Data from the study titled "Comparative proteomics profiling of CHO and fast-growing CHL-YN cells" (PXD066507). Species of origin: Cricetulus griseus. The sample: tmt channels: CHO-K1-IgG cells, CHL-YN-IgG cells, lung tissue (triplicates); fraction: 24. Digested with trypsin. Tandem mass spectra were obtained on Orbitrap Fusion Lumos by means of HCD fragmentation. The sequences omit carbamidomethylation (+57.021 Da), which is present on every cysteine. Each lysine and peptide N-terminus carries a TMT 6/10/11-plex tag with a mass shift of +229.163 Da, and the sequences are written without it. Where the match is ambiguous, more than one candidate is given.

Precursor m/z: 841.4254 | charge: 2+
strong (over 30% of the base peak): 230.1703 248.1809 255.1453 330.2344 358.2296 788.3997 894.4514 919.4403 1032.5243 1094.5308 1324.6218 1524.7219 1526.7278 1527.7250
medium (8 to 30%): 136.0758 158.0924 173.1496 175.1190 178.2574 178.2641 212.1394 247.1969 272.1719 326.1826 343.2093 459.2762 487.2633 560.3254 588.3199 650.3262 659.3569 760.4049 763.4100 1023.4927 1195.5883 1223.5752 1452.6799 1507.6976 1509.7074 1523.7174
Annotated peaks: imm(Y) = 136.0758, y1-NH3 = 158.0924, y1 = 175.1190, whole tag = 230.1703, y2-NH3 = 255.1453, y2 = 272.1719, y3-NH3 = 326.1826, a1 = 330.2344, y3 = 343.2093, b1 = 358.2296, b2 = 459.2762, y5 = 487.2633, a3 = 560.3254, b3 = 588.3199, y6 = 650.3262, b4 = 659.3569, a5 = 760.4049, y7 = 763.4100, b5 = 788.3997, y8 = 894.4514, b6 = 919.4403, y9 = 1023.4927, b7 = 1032.5243, y10 = 1094.5308, b8 = 1195.5883, y11 = 1223.5752, y12 = 1324.6218
Best candidate: QTEAEMLYGSAPR
Confidence: confident, 99%
Runners-up: none close
Modified residues: only the fixed ones; Molecular formula: C69[13C]4H117N18[15N]O24S; Monoisotopic mass: 1680.8344 Da; Precursor error: +1.1 ppm; Cleavages seen: 11 of 12; Source protein: Protein regulator of cytokinesis 1 isoform X1 (Prc1, A0A9J7FMG0); Location: 457-469; Order not fixed by the main ion series: G9-S10